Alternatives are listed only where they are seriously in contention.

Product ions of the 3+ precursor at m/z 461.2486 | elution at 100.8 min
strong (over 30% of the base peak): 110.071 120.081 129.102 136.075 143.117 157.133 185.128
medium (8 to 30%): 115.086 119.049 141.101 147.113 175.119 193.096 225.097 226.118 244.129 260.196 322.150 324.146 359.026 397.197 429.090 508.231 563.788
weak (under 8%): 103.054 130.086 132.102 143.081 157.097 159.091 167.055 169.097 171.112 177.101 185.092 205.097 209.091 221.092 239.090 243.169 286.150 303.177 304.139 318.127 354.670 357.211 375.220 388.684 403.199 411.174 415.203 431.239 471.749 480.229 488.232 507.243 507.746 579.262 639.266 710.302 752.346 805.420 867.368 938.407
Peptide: LAAPSHWMLDKL
Confidence in the match: firm, 99%
Modifications: none | Bond coverage: 7 of 11 | Order not shown by the fragments: L1-A2, P4-S5, W7-L9
Matched peaks: 110.071 -> imm(H), 132.102 -> y1, 157.133 -> a2, 159.091 -> imm(W), 185.128 -> b2, 243.169 -> y2-NH3, 260.196 -> y2, 304.139 -> int(PSH-H2O), 322.150 -> int(PSH), 357.211 -> y3-H2O, 375.220 -> y3, 411.174 -> int(SHW), 471.749 -> y7++, 508.231 -> int(PSHW), 563.788 -> y9++, 639.266 -> int(PSHWM), 805.420 -> y6

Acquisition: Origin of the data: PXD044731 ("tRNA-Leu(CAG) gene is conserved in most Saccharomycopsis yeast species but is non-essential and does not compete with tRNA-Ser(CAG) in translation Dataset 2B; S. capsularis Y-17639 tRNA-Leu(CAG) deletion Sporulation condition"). Sample source (organism): Saccharomycopsis capsularis. Cells scraped from YM agar after 24 days; Preomics iST lysis, LysC/trypsin digestion, optional iST fractionation; C18 nanoLC (60 or 180 min gradient) on Q Exactive, data-dependent top-12 HCD. Sample conditions: strain: NRRL Y-17639; genotype: tRNA-Leu(CAG) deletion; material: cells; treatment: sporulation condition; medium: YM agar; time: 24 days at 25 °C. Protease: trypsin. For these measurements the instrument was Q Exactive and fragmentation was done by HCD.